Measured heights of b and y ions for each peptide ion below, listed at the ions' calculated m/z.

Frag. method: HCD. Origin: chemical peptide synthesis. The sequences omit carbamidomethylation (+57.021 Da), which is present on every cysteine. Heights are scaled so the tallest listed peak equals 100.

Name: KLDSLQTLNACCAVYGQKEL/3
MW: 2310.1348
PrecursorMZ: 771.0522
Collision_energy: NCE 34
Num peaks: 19
132.102 47 y1
242.186 16 b2
261.145 9 y2
343.198 12 b6^2+
357.213 29 b3
389.239 90 y3
393.721 14 b7^2+
507.285 26 b9^2+
542.803 71 b10^2+
557.329 34 b5
574.320 52 y5
685.388 46 b6
737.383 100 y6
786.436 55 b7
836.451 38 y7
899.520 47 b8
907.488 14 y8
1013.563 29 b9
1084.600 28 b10

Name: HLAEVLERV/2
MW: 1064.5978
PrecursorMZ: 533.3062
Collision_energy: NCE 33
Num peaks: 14
118.086 1 y1
251.150 53 b2
274.187 5 y2
322.187 3 b3
403.230 2 y3
451.230 4 b4
474.767 3 b8^2+
516.314 6 y4
550.298 3 b5
615.382 11 y5
663.382 2 b6
744.425 14 y6
815.462 100 y7
928.546 42 y8

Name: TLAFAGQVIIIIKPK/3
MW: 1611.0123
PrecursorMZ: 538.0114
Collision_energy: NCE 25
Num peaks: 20
147.113 1 y1
215.139 26 b2
244.166 6 y2
286.176 5 b3
372.261 4 y3
485.345 2 y4
554.876 6 y10^2+
590.395 13 y11^2+
598.429 7 y5
663.929 24 y12^2+
689.362 2 b7
699.448 100 y13^2+
711.513 11 y6
755.990 2 y14^2+
788.430 4 b8
824.597 8 y7
901.514 2 b9
923.665 4 y8
1108.745 2 y10
1179.782 1 y11

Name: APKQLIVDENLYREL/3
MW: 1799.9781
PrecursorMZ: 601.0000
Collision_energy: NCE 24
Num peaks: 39
132.102 8 y1
169.097 4 b2
213.129 1 b4^2+
261.145 3 y2
269.671 4 b5^2+
290.658 1 y4^2+
297.192 3 b3
326.213 21 b6^2+
347.200 8 y5^2+
375.747 14 b7^2+
404.222 6 y6^2+
417.246 28 y3
425.251 5 b4
433.261 30 b8^2+
468.743 4 y7^2+
497.782 14 b9^2+
526.256 4 y8^2+
538.335 32 b5
554.803 24 b10^2+
575.791 5 y9^2+
580.309 100 y4
611.346 11 b11^2+
632.333 1 y10^2+
651.419 38 b6
688.875 1 y11^2+
692.877 1 b12^2+
693.393 25 y5
750.487 12 b7
770.928 6 b13^2+
807.436 23 y6
816.951 2 y13^2+
835.449 7 b14^2+
865.514 7 b8
936.479 8 y7
994.557 4 b9
1051.505 18 y8
1108.600 7 b10
1150.574 7 y9
1221.684 1 b11

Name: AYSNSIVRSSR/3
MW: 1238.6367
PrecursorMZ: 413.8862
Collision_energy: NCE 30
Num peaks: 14
175.119 5 y1
235.108 3 b2
262.151 1 y2
302.680 1 y5^2+
322.140 1 b3
349.183 2 y3
359.222 1 y6^2+
402.738 4 y7^2+
459.759 9 y8^2+
503.275 100 y9^2+
505.284 1 y4
584.807 18 y10^2+
604.353 1 y5
717.437 1 y6

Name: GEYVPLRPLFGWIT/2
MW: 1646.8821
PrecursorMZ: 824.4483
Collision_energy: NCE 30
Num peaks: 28
120.066 2 y1
187.071 17 b2
233.150 21 y2
350.135 100 b3
419.229 1 y3
449.203 11 b4
513.293 1 b9^2+
546.256 1 b5
586.827 1 b10^2+
600.350 2 y10^2+
615.338 1 b11^2+
649.885 1 y11^2+
659.340 2 b6
708.377 4 b12^2+
764.919 1 b13^2+
815.441 6 b7
833.456 2 y7
912.494 1 b8
989.557 2 y8
1025.578 3 b9
1102.641 1 y9
1172.646 4 b10
1199.693 54 y10
1229.668 13 b11
1298.762 3 y11
1415.747 12 b12
1461.825 1 y12
1528.831 1 b13

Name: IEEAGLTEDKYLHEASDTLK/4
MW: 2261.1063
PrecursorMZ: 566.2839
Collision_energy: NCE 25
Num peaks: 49
147.113 4 y1
243.134 45 b2
260.197 1 y2
282.155 1 y5^2+
361.245 6 y3
372.177 5 b3
435.566 1 y11^3+
443.214 1 b4
450.725 5 y8^2+
473.909 2 y12^3+
476.271 1 y4
500.235 2 b5
500.584 1 b13^3+
507.267 1 y9^2+
516.923 1 y13^3+
543.598 2 b14^3+
550.605 6 y14^3+
563.304 2 y5
567.277 1 b15^3+
588.300 2 y15^3+
588.798 2 y10^2+
607.307 15 y16^3+
613.319 1 b6
630.986 29 y17^3+
634.341 5 y6
634.630 1 b17^3+
652.846 5 y11^2+
674.000 100 y18^3+
681.843 1 b12^2+
706.008 1 b19^3+
710.359 5 y12^2+
714.367 1 b7
717.015 66 y19^3+
750.372 1 b13^2+
763.383 7 y7
774.881 5 y13^2+
825.404 14 y14^2+
881.947 1 y15^2+
900.442 2 y8
910.457 7 y16^2+
945.976 4 y17^2+
951.442 1 b17^2+
958.436 1 b9
1001.966 1 b18^2+
1010.497 1 y18^2+
1013.526 1 y9
1086.531 1 b10
1176.589 1 y10
1249.595 1 b11

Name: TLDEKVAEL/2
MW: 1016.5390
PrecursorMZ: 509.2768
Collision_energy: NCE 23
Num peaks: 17
132.102 13 y1
215.139 39 b2
261.145 2 y2
330.166 5 b3
332.182 1 y3
402.211 1 y7^2+
443.729 6 b8^2+
458.753 3 y8^2+
459.209 1 b4
559.345 4 y5
587.304 1 b5
686.372 4 b6
688.388 10 y6
757.409 8 b7
803.415 100 y7
886.452 18 b8
916.499 4 y8